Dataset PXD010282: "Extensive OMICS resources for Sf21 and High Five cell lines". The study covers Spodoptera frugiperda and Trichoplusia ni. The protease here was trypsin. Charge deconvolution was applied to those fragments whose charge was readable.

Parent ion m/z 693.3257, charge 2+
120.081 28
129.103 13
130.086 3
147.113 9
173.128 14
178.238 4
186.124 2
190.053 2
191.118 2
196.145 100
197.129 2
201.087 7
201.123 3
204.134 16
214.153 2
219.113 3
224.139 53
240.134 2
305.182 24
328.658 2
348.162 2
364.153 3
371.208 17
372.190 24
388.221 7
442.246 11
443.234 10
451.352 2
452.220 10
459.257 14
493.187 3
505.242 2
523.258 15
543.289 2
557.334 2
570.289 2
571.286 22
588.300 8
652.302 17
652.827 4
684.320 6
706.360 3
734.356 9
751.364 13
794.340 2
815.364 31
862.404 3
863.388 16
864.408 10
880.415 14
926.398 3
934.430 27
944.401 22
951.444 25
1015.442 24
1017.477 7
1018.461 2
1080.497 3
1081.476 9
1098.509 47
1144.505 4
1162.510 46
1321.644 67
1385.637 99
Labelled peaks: nothing assigned
First choice: unidentified